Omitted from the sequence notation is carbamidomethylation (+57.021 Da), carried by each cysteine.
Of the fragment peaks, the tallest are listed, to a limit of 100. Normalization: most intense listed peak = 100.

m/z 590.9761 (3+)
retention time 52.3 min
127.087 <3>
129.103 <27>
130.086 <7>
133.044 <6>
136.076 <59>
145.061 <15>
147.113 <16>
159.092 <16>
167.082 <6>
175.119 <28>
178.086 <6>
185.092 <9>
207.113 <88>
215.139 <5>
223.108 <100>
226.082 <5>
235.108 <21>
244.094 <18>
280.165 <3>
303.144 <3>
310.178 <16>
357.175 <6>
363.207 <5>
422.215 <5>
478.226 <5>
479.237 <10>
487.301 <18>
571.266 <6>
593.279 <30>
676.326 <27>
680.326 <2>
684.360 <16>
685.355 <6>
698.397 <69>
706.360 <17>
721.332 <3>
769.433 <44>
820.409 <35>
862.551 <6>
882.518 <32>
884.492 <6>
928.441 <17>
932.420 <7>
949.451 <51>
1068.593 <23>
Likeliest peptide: SGSSSPSLWLAPNPSKR
Confidence: fairly high
Elemental formula: C77H123N23O25
Calculated mass: 1769.9060 Da
Mass error: +0.2 ppm
Order not fixed by the main ion series: S1-G2, S3-L8, P12-N13, P14-K16
Ions assigned: 698.40 = y(6); 769.43 = y(7); 882.52 = y(8); 175.12 = y(1); 1068.59 = y(9); 487.30 = y(4); 159.09 = W immonium; 145.06 = b(2)

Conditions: The sample material stems from Arabidopsis thaliana. Sample conditions: strain: Col-0; material: roots; treatment: naphthyl acetic acid; dose: 5 µM; time: 3 days after treatment (17 days growth); medium: 0.3x Murashige and Skoog, 1% sucrose, liquid; extract: anti-GFP co-immunoprecipitation of crosslinked microsomes. Digestion: trypsin. What were the spectra measured on? Q Exactive.